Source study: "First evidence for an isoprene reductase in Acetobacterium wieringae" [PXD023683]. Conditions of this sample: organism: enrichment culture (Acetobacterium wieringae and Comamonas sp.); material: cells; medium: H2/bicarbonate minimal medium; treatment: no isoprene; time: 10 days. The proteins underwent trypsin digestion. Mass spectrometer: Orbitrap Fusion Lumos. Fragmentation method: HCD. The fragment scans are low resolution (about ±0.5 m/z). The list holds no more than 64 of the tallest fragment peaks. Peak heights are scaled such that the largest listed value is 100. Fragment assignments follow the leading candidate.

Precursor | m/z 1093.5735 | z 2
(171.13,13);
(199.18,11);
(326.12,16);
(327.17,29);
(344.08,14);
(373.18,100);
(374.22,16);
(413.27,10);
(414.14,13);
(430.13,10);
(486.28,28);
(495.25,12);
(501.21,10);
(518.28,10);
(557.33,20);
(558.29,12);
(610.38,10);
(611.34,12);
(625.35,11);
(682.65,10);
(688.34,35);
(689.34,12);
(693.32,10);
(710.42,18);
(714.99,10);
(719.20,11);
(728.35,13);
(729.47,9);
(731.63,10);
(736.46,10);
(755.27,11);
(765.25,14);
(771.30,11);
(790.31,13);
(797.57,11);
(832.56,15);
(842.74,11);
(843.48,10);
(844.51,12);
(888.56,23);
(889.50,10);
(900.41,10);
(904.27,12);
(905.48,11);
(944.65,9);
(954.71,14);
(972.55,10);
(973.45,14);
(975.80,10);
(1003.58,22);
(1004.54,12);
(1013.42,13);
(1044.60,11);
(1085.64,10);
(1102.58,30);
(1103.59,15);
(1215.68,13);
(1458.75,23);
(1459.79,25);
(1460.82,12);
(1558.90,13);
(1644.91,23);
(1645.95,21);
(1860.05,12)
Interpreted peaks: y3 at 373.18, y4 at 486.28, y5 at 557.33, y6 at 688.34, y8 at 888.56, y9 at 1003.58, y10 at 1102.58, y11 at 1215.68, y13 at 1458.75, y15 at 1644.91, y17 at 1860.05, b2 at 199.18, b3 at 327.17, b4 at 414.14, b7 at 728.35, b8 at 843.48, b6-18 at 611.34, b7-18 at 710.42, a2 at 171.13, y3 M+1 at 374.22, y6 M+1 at 689.34, y8 M+1 at 889.50, y9 M+1 at 1004.54, y10 M+1 at 1103.59, y13 M+1 at 1459.79, y15 M+1 at 1645.95
Suggested sequence: VVQSQSVDQIVDSIMALPEK, 99%
Chemical formula: C94H160N24O33S | Calculated mass: 2185.1300 Da | Explained intensity: 56% | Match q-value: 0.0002 | Order not shown by the fragments: S6-V7, S13-I14, P18-K20